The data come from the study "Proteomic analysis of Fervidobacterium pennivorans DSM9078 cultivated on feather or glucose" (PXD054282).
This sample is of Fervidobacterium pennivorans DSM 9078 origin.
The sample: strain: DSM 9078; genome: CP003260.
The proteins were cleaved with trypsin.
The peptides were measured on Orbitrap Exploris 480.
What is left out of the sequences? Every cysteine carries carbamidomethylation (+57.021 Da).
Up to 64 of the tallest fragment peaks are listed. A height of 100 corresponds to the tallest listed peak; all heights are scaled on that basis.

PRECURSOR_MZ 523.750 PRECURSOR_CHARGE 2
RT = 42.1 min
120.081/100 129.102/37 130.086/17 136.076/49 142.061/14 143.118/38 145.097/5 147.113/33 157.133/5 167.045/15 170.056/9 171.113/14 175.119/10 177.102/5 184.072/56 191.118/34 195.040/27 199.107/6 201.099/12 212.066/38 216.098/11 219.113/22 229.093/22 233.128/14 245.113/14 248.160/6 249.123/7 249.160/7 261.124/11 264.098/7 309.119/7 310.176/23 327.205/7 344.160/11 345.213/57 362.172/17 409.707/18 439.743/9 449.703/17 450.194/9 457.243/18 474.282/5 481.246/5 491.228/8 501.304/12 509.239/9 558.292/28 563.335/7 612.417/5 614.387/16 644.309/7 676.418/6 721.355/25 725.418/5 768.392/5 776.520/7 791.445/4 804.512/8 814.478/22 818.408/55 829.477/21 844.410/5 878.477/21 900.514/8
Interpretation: NNPYTFYK (99%)
Mods: none
Chemical formula: C50H67N11O14
Monoisotopic mass: 1045.4869 Da
Explained intensity: 46%
Bond coverage: 6 of 7
Source protein: DUF1015 domain-containing protein (Ferpe_0324, H9UAC2)
Species: Fervidobacterium pennivorans
Order not shown by the fragments: none
Assigned peaks: 120.081 -> F immonium, 129.102 -> y1-H2O, 130.086 -> y1-NH3, 136.076 -> Y immonium, 147.113 -> y1, 201.099 -> a2, 212.066 -> b2-NH3, 229.093 -> b2, 309.119 -> b3-NH3, 310.176 -> y2, 344.160 -> PYT-H2O internal, 362.172 -> PYT internal, 409.707 -> y6++, 457.243 -> y3, 509.239 -> PYTF internal, 558.292 -> y4, 721.355 -> y5, 818.408 -> y6
Looks chimeric with: FASQLGVPTK (2+), giving 219.113 -> b2, 248.160 -> y2, 345.213 -> y3, 501.304 -> y5, 614.387 -> y6, 829.477 -> y8, 900.514 -> y9